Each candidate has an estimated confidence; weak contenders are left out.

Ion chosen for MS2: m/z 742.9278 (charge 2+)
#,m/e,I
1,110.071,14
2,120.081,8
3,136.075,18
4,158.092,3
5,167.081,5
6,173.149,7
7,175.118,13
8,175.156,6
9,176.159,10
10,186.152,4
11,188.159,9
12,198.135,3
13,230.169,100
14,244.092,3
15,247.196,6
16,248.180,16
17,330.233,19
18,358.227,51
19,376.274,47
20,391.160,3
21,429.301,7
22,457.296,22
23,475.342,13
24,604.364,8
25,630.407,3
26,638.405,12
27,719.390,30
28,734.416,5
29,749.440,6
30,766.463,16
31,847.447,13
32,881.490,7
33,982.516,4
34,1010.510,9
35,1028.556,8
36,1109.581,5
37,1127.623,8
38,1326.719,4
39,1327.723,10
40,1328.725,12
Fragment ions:
* 376.27 = y1 +K(tmt)
* 475.34 = y2 +V
* 638.41 = y3 +Y
* 766.46 = y4 +Q
* 881.49 = y5 +D
* 1028.56 = y6 +F
* 1127.62 = y7 +V
* 358.23 = b1 +(tmt)-Q
* 457.30 = b2 +V
* 604.36 = b3 +F
* 719.39 = b4 +D
* 847.45 = b5 +Q
* 1010.51 = b6 +Y
* 1109.58 = b7 +V
* 749.44 = y4-NH3
* 330.23 = a1
* 429.30 = a2
* 982.52 = a6
* 734.42 = parent-NH3²⁺
* 244.09 = int(DQ)
* 391.16 = int(FDQ)
* 120.08 = Imm-F
* 136.08 = Imm-Y
* 230.17 = tag ion
Candidates:
1. (tmt)-QVFDQYVK(tmt), confident
Mods: a TMT 6/10/11-plex tag on the N-terminus and a TMT 6/10/11-plex tag on K8
Calculated mass: 1483.8441 Da
Precursor error: -2.0 ppm
Share of listed intensity explained: 77%
Cleavages seen: 7 of 7
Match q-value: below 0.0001
Protein: Transcription elongation regulator 1 (Tcerg1, Q8CGF7)
Species: Mus musculus
Precursor neutral mass: 1483.841 Da

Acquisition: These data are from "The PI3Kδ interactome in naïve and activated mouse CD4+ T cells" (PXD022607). Species sampled: Mus musculus. Peptides were produced with trypsin as the protease. Spectra were recorded on Q Exactive Plus using HCD fragmentation.